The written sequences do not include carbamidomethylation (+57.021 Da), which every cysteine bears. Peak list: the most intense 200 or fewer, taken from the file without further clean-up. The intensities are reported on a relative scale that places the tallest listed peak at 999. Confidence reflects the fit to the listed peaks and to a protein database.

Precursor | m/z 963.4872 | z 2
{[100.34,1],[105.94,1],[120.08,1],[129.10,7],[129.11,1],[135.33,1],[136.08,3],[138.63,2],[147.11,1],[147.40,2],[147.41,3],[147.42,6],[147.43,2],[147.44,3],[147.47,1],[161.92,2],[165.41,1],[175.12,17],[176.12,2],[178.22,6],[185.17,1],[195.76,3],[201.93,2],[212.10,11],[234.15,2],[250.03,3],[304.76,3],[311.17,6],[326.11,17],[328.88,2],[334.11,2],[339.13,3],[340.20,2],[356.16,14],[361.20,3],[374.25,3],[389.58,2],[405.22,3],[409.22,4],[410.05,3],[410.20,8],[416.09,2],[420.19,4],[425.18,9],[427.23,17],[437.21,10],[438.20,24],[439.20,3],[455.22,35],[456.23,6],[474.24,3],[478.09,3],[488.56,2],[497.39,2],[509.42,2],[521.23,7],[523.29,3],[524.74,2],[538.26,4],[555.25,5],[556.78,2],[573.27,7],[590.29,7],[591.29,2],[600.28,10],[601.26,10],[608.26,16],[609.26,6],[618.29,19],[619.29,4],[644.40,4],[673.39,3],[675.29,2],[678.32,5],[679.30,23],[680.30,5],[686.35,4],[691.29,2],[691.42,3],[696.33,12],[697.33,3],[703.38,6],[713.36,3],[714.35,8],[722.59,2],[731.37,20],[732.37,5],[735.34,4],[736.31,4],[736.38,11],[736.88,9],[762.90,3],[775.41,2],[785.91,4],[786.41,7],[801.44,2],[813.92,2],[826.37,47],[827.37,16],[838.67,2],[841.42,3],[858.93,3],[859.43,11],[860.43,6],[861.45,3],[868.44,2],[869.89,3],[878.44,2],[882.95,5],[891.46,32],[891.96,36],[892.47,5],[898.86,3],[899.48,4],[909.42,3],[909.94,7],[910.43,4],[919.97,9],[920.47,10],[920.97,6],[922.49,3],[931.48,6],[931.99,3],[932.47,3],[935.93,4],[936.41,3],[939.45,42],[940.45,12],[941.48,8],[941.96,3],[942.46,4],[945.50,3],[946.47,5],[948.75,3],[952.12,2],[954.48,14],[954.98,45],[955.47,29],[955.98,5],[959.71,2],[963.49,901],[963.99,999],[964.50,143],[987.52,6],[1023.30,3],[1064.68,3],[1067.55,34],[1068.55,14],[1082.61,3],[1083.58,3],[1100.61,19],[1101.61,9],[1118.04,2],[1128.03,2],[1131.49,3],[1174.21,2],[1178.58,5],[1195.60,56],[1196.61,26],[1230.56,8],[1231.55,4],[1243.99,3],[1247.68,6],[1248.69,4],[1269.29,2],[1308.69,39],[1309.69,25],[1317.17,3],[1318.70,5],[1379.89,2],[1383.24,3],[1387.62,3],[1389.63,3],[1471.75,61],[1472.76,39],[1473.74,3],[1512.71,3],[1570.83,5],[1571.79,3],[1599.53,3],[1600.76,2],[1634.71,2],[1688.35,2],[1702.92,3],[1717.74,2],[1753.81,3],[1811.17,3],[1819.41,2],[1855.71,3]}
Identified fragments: 175.12 [y1 +R]; 361.20 [y2 +W]; 521.23 [y3 +C]; 608.26 [y4 +S]; 679.30 [y5 +A]; 826.37 [y6 +F]; 939.45 [y7 +I]; 1067.55 [y8 +K]; 1195.60 [y9 +Q]; 1308.69 [y10 +I]; 1471.75 [y11 +Y]; 736.38 [y11++]; 1570.83 [y12 +V]; 785.91 [y12++]; 891.46 [y14++ +PN]; 919.97 [y15++ +G]; 356.16 [b4]; 455.22 [b5 +V]; 618.29 [b6 +Y]; 731.37 [b7 +I]; 859.43 [b8 +Q]; 987.52 [b9 +K]; 1100.61 [b10 +I]; 1247.68 [b11 +F]; 1318.70 [b12 +A]; 703.38 [b13++ +S]; 1178.58 [y9-NH3]; 882.95 [y14-NH3++]; 339.13 [b4-NH3]; 437.21 [b5-H2O]; 438.20 [b5-NH3]; 600.28 [b6-H2O]; 601.26 [b6-NH3]; 713.36 [b7-H2O]; 714.35 [b7-NH3]; 841.42 [b8-H2O]; 1082.61 [b10-H2O]; 1083.58 [b10-NH3]; 427.23 [a5]; 590.29 [a6]; 954.48 [precursor-H2O++]; 954.98 [precursor-NH3++]; 963.49 [precursor++]; 212.10 [internal PN]; 311.17 [internal PNV]; 405.22 [internal YIQ]; 474.24 [internal PNVY]; 120.08 [imm F]; 136.08 [imm Y]; 176.12 [y1 M+1]; 439.20 [b5-NH3 M+1]; 456.23 [b5 M+1]; 591.29 [a6 M+1]; 609.26 [y4 M+1]; 619.29 [b6 M+1]; 680.30 [y5 M+1]; 732.37 [b7 M+1]; 736.88 [y11++ M+1]; 786.41 [y12++ M+1]; 827.37 [y6 M+1]; 860.43 [b8 M+1]; 891.96 [y14++ M+1]; 892.47 [y14++ M+2]; 920.47 [y15++ M+1]; 920.97 [y15++ M+2]; 940.45 [y7 M+1]; 963.99 [precursor++ M+1]; 964.50 [precursor++ M+2]; 1068.55 [y8 M+1]; 1101.61 [b10 M+1]; 1196.61 [y9 M+1]; 1248.69 [b11 M+1]; 1309.69 [y10 M+1]; 1472.76 [y11 M+1]
Top candidate: SGPNVYIQKIFASCWR
How sure: 0.99
Modifications: only the fixed ones
Elemental formula: C88H132N24O23S
Calculated monoisotopic mass: 1924.9618 Da
Explained intensity: 88%
Bonds covered: 14 of 15
Precursor neutral mass: 1924.960 Da
Residues whose order the peaks leave open: P3-N4

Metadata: For these spectra the fragmentation method was HCD. These are synthetic peptides, not a digest.